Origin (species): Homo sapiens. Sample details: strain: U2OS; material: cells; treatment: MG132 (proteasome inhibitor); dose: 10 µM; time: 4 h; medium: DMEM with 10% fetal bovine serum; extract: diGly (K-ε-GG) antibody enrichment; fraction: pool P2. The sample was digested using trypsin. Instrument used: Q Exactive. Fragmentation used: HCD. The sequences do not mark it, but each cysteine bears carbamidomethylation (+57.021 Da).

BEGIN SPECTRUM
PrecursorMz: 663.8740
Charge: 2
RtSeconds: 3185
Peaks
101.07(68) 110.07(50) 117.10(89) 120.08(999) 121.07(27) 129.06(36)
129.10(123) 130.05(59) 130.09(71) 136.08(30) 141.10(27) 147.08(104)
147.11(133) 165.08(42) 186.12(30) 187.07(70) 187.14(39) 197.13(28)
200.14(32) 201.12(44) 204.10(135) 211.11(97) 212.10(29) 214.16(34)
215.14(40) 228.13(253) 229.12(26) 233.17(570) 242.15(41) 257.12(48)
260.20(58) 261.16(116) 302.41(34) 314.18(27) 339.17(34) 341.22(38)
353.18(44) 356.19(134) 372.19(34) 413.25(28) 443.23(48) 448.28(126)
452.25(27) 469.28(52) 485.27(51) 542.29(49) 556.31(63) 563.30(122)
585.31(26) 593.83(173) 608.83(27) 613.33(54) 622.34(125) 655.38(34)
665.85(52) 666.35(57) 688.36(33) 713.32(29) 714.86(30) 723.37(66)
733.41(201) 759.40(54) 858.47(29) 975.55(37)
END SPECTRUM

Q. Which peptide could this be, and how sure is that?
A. VQQLVAK[GG]ELGQ
Confidence: 99%
Other candidates: none

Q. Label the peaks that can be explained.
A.
101.07: imm(Q)
130.05: y1-NH3
147.08: y1
187.07: y2-NH3
200.14: a2
204.10: y2
211.11: b2-NH3
228.13: b2
339.17: b3-NH3
341.22: internal-QLV
356.19: b3
413.25: internal-VAK[GG]
443.23: internal-AK[GG]E
452.25: b4-NH3
469.28: b4
485.27: internal-K[GG]EL
542.29: internal-VAK[GG]E
556.31: internal-AK[GG]EL
688.36: y5
759.40: y6
858.47: y7

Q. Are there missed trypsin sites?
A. It has none.